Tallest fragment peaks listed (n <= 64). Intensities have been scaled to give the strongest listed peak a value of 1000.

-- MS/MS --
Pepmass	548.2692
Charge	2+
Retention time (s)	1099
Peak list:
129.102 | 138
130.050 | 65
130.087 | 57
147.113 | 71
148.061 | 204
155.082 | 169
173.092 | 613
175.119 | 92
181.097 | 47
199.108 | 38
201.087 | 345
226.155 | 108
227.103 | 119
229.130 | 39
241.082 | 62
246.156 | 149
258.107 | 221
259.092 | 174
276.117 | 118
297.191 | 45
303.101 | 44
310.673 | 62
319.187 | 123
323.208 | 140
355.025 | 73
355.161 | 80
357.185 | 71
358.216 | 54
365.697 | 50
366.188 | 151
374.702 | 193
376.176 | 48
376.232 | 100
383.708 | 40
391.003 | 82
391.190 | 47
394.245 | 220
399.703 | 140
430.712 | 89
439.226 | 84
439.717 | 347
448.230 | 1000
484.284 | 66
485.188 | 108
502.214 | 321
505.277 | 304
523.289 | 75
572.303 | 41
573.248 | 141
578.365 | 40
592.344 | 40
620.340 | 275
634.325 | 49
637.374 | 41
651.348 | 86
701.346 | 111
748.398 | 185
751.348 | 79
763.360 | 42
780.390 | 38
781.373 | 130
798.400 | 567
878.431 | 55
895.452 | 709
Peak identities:
148.061,y1
276.117,y2
502.214,y4
573.248,y5
701.346,y6
798.400,y7
399.703,y7^2
895.452,y8
448.230,y8^2
201.087,b2
523.289,b5
130.050,y1-H2O
258.107,y2-H2O
259.092,y2-NH3
485.188,y4-NH3
780.390,y7-H2O
781.373,y7-NH3
391.190,y7-NH3^2
878.431,y8-NH3
439.226,y8-H2O^2
439.717,y8-NH3^2
505.277,b5-H2O
173.092,a2
199.108,int EP-CO
226.155,int PK
227.103,int EP
297.191,int PKA
323.208,int PPK
355.161,int PEQ
394.245,int PPKA
620.340,int PPKAPE
651.348,int PKAPEQ
Matches: {"AEPPKAPEQE": "near certain, 99%"}
PTMs: none | Elemental formula: C47H74N12O18 | Error: -0.5 ppm | Source protein: Brain acid soluble protein 1 (BASP1, P80723) | Residues: 98-107 | Measured neutral mass: 1094.524 Da

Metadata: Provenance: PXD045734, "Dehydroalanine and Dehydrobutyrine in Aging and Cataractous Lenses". Taxon: Homo sapiens. Experimental condition: material: lens fiber cells; extract: urea-insoluble fraction. Protease for the digest: trypsin. Instrument and fragmentation method: Q Exactive, HCD.